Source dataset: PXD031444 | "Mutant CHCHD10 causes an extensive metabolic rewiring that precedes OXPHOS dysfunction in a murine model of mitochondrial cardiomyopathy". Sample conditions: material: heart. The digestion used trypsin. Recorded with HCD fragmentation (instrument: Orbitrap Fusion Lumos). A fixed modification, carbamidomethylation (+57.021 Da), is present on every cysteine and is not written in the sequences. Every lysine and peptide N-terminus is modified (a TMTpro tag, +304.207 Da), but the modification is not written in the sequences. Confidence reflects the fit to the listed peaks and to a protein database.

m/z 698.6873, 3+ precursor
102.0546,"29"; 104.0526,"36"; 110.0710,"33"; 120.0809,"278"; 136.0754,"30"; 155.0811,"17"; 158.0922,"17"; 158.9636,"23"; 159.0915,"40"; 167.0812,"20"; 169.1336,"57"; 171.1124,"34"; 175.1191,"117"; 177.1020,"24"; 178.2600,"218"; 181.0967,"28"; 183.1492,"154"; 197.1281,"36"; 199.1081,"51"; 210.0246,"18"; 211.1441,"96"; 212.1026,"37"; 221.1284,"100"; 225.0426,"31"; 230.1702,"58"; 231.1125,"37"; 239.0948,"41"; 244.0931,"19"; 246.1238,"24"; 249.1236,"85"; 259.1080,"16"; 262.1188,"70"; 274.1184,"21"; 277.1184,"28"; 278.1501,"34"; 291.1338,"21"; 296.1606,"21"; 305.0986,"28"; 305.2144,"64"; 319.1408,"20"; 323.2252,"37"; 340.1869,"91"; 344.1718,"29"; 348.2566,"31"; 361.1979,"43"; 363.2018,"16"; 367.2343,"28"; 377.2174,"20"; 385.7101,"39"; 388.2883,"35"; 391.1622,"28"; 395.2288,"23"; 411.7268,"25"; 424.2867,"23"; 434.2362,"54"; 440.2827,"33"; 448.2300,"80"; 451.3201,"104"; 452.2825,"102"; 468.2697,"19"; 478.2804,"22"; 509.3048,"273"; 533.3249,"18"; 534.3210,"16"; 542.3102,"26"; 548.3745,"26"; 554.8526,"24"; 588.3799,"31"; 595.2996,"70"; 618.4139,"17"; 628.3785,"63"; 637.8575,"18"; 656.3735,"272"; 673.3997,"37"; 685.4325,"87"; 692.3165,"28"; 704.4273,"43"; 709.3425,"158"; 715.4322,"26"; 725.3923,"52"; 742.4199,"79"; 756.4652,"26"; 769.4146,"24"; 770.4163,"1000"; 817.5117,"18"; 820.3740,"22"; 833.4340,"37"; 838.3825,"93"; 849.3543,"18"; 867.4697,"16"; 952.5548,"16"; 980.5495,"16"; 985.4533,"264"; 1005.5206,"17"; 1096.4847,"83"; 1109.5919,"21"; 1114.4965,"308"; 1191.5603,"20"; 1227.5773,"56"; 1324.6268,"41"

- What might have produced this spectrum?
  FGFNPLEFENFSWR
Posterior probability: 0.99

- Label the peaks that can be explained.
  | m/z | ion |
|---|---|
| 102.0546 | imm(E) |
| 120.0809 | imm(F) |
| 158.0922 | y1-NH3 |
| 159.0915 | imm(W) |
| 175.1191 | y1 |
| 183.1492 | int PL-CO |
| 211.1441 | int PL |
| 212.1026 | int NP |
| 244.0931 | int EN |
| 246.1238 | int SW-CO |
| 249.1236 | int EF-CO |
| 259.1080 | int EF-H2O |
| 262.1188 | int FN |
| 274.1184 | int SW |
| 277.1184 | int EF |
| 305.2144 | tag ion |
| 319.1408 | int GFN |
| 340.1869 | int PLE |
| 344.1718 | y2-NH3 |
| 361.1979 | y2 |
| 391.1622 | int FEN |
| 424.2867 | a1 |
| 448.2300 | y3 |
| 452.2825 | b1 |
| 509.3048 | b2 |
| 595.2996 | y4 |
| 628.3785 | a3 |
| 656.3735 | b3 |
| 692.3165 | y5-NH3 |
| 709.3425 | y5 |
| 742.4199 | a4 |
| 770.4163 | b4 |
| 820.3740 | y6-H2O |
| 838.3825 | y6 |
| 867.4697 | b5 |
| 952.5548 | a6 |
| 980.5495 | b6 |
| 985.4533 | y7 |
| 1096.4847 | y8-H2O |
| 1109.5919 | b7 |
| 1114.4965 | y8 |
| 1227.5773 | y9 |
| 1324.6268 | y10 |

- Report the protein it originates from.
  Laminin subunit alpha-5 (Lama5, Q61001), residues 896 to 909.

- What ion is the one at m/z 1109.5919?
  You are looking at b7 at m/z 1109.5919, which corresponds to the first 7 residues (FGFNPLE), charge 1+.